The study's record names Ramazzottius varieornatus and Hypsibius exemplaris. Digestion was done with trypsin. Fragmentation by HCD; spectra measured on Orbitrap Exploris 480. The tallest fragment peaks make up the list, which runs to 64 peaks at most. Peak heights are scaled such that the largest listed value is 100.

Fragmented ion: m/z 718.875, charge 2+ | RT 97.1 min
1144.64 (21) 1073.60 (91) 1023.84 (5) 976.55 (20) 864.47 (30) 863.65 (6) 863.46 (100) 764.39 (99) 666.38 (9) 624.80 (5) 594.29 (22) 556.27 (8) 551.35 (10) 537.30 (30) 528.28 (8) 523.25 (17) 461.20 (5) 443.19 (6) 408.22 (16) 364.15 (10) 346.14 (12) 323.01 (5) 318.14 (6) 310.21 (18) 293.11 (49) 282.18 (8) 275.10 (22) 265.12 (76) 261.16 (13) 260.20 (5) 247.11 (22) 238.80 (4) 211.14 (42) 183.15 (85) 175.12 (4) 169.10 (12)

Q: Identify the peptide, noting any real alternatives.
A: EYAPIVGLADFNK (0.99)

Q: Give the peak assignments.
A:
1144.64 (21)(y11) 1073.60 (91)(y10) 1023.84 (5)(?) 976.55 (20)(y9) 864.47 (30)(?) 863.65 (6)(?) 863.46 (100)(y8) 764.39 (99)(y7) 666.38 (9)(?) 624.80 (5)(?) 594.29 (22)(y5) 556.27 (8)(b5-H2O) 551.35 (10)(internal-PIVGLA) 537.30 (30)(y10²⁺) 528.28 (8)(?) 523.25 (17)(y4) 461.20 (5)(b4) 443.19 (6)(b4-H2O) 408.22 (16)(y3) 364.15 (10)(b3) 346.14 (12)(b3-H2O) 323.01 (5)(?) 318.14 (6)(?) 310.21 (18)(internal-PIV) 293.11 (49)(b2) 282.18 (8)(internal-API) 275.10 (22)(b2-H2O) 265.12 (76)(a2) 261.16 (13)(y2) 260.20 (5)(?) 247.11 (22)(?) 238.80 (4)(?) 211.14 (42)(internal-PI) 183.15 (85)(internal-PI-CO) 175.12 (4)(?) 169.10 (12)(internal-AP)

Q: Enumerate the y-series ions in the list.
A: y2, y3, y4, y5, y7, y8, y9, y10 and y11.

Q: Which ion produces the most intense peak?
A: You are looking at y8 at m/z 863.46, which corresponds to the last 8 residues (VGLADFNK), charge 1+.

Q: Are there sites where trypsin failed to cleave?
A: No site was missed.